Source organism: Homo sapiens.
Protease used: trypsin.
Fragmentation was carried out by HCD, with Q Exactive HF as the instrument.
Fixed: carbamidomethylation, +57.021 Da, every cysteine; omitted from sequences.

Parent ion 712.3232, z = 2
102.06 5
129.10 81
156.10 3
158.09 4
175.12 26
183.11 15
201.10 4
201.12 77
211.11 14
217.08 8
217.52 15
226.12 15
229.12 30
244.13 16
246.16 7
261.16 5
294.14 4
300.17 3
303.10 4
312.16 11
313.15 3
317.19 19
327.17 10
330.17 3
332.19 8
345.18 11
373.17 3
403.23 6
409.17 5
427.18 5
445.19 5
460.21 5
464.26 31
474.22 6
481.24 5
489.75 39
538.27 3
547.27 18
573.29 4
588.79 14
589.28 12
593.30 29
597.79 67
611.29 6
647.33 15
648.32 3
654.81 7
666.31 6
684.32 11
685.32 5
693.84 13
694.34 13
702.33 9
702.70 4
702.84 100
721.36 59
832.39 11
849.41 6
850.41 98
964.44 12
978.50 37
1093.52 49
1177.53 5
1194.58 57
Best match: DSKEDSDMLAAGGK
Chance of being right: 90%
Mods: none
Calculated monoisotopic mass: 1422.6297 Da
Mass error: +1.5 ppm
Matched intensity: 15%
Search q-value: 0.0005
Protein's organism: Homo sapiens
Measured neutral mass: 1422.632 Da
Residues the ladder does not order: K3-E4, S6-L9, G12-K14
Matched peaks: y_3 (261.16); y_4 (332.19); y_5 (403.23); y_9 (849.41); y_10 (964.44); y_12^2 (611.29); y_13^2 (654.81); b_4 (460.21); y_1-H2O (129.10); y_3-NH3 (244.13); y_9-NH3 (832.39); y_10-NH3^2 (474.22); b_3-H2O (313.15); imm(E) (102.06)
Probable co-eluting peptide: EVTDKEQEFAAR, 2+, precursor 711.85. Ions: y_1 (175.12); b_2 (229.12); y_2 (246.16); y_3 (317.19); b_3 (330.17); b_4 (445.19); y_4 (464.26); b_5 (573.29); y_5 (593.30); b_6 (702.33); y_6 (721.36); y_7 (850.41); y_8 (978.50); y_10 (1194.58)